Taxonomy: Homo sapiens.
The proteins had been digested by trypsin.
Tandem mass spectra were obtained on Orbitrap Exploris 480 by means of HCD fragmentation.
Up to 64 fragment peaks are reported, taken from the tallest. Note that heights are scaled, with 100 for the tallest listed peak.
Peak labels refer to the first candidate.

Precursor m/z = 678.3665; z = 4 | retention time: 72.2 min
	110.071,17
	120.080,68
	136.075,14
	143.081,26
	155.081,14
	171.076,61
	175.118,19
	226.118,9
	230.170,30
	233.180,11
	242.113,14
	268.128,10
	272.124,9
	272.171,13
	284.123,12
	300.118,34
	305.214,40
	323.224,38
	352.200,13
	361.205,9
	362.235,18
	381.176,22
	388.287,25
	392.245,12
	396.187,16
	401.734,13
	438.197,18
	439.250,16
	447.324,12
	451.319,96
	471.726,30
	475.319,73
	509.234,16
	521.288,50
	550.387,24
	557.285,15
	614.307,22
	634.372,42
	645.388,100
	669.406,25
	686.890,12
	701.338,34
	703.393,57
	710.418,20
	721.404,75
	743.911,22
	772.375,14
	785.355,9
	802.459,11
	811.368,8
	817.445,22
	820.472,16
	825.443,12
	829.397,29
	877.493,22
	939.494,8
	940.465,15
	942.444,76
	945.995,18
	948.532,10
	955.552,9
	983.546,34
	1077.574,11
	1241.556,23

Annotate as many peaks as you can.
120.08: immonium F
305.21: intact tag
392.25: b1
451.32: y1
521.29: b2
550.39: y2
634.37: b3
686.89: y6++
703.39: b4-H2O
710.42: y3
721.40: b4
743.91: y7++
802.46: b5-H2O
817.45: y8++
820.47: b5
825.44: y4
877.49: b6
940.47: y5
946.00: y11++
948.53: b7
1077.57: b8

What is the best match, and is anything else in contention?
(tmtpro)-SEISVGAEFNK(tmtpro)DDC(cam)VK(tmtpro)
Certainty: secure, 99%

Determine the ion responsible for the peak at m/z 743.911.
The peak at m/z 743.911 is y7++: the last 7 residues (NKDDCVK), charge 2+.

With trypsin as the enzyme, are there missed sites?
The chain stayed uncut after K11, which makes 1.